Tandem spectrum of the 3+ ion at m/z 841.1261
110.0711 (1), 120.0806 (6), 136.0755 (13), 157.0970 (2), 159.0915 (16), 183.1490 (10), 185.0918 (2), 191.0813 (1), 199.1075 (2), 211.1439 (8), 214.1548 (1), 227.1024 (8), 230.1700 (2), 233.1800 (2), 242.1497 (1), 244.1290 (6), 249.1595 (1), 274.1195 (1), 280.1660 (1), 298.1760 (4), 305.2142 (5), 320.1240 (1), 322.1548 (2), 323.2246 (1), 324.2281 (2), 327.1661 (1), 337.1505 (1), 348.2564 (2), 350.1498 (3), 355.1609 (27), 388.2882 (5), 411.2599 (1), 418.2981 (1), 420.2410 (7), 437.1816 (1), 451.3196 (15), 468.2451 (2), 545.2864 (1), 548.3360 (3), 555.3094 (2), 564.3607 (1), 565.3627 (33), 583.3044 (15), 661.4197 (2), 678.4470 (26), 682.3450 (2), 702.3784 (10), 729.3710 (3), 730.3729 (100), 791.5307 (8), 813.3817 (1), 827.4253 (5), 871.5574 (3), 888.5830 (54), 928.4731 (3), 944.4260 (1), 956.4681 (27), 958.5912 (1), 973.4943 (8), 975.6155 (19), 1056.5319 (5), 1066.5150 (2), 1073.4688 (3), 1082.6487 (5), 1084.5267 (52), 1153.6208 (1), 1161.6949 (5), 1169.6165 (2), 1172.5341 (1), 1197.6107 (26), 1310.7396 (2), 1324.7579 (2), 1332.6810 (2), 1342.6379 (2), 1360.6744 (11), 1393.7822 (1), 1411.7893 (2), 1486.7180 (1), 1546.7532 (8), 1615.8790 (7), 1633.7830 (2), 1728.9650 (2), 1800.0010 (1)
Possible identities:
1. [TMTpro]-DYFPEQIYWSPLLNK[TMTpro], probability 0.99
PTMs: a TMTpro tag on the N-terminus and a TMTpro tag on K15; Theoretical neutral mass: 2520.3550 Da; From protein: 1-phosphatidylinositol 3-phosphate 5-kinase (Pikfyve, A0A8I5YBG1); Residues: 1110-1124; Precursor neutral mass: 2520.356 Da; Residues the ladder does not order: none
Peak labels: b3 = 730.3729, y5 = 888.5830, b6 = 1084.5267, y2 = 565.3627, internal-PEQ = 355.1609, b5 = 956.4681, y3 = 678.4470, b7 = 1197.6107, y6 = 975.6155, imm(W) = 159.0915, y1 = 451.3196, b2 = 583.3044, imm(Y) = 136.0755, b8 = 1360.6744, a3 = 702.3784, internal-PL-CO = 183.1490, y4 = 791.5307, internal-PL = 211.1439, internal-PE = 227.1024, b9 = 1546.7532, b1 = 420.2410, imm(F) = 120.0806, y7 = 1161.6949, intact tag = 305.2142, b4 = 827.4253, a6 = 1056.5319, internal-SPL = 298.1760, y5-NH3 = 871.5574, a5 = 928.4731, y2-NH3 = 548.3360, internal-YW = 350.1498, internal-PEQI = 468.2451, internal-PE-CO = 199.1075, y8 = 1324.7579, b10 = 1633.7830, a7 = 1169.6165, internal-PLL = 324.2281, internal-YW-CO = 322.1548, internal-SP = 185.0918, b6-H2O = 1066.5150, a2 = 555.3094, y3-NH3 = 661.4197, a8 = 1332.6810, internal-SP-CO = 157.0970, internal-WS = 274.1195, y6-NH3 = 958.5912, internal-YWS = 437.1816, internal-QI-CO = 214.1548, internal-PEQ-H2O = 337.1505, internal-SPL-H2O = 280.1660, internal-SPLL = 411.2599, internal-QI = 242.1497

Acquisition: The sample derives from Rattus norvegicus. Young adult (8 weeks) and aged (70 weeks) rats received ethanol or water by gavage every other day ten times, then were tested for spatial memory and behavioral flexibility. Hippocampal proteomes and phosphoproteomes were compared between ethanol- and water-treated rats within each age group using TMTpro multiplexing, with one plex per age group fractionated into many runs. Sample details: material: hippocampus; time: aged (70 weeks old at start); tmt mix: ethanol gavage and water gavage rats; fraction: 11. Digestion of the proteins employed trypsin. Spectra from Q Exactive HF.